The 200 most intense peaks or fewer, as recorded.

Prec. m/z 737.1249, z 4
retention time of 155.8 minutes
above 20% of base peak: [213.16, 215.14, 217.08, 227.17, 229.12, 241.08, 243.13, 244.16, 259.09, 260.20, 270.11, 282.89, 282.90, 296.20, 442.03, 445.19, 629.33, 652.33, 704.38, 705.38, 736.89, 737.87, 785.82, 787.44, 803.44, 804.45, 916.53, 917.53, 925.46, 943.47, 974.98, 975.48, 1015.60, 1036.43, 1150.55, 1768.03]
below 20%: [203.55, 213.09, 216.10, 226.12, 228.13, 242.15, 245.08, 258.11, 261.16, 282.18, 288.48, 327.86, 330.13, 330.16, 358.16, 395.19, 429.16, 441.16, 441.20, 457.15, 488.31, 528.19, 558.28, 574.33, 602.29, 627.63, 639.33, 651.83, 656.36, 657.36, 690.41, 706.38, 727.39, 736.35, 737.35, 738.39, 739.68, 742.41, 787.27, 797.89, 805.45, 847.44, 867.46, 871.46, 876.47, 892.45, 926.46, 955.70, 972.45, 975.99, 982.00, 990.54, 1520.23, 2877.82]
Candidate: ITVENVASEIEEAEEDTAVLVSEEVLK
P(correct): 0.90
Chemical formula: C126H209N29O51; Monoisotopic mass: 2944.4652 Da; Explained intensity: 37%; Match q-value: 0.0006; From protein: Trichohyalin-like (LOC115580185, A0A671TIU8); Organism: Sparus aurata; Observed mass: 2944.470 Da
Assigned peaks: 215.14 [b2], 260.20 [y2], 296.20 [b3-H2O], 330.13 [int(EEA)], 330.16 [int(TVE)], 358.16 [int(EEV)], 445.19 [int(VSEE)], 488.31 [y4], 639.33 [b6-NH3], 656.36 [b6], 657.36 [b6 13C], 704.38 [y6], 705.38 [y6 13C], 727.39 [b7], 803.44 [y7], 804.45 [y7 13C], 805.45 [y7 13C2], 916.53 [y8], 917.53 [y8 13C], 925.46 [b9-H2O], 926.46 [b9-H2O 13C], 943.47 [b9], 1015.60 [y9]

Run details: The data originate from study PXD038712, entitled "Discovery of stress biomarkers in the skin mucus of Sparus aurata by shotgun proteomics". Origin (species): Sparus aurata. The sample: material: skin mucus; treatment: hypoxia. Proteins were cut into peptides with trypsin. Acquired on Q Exactive.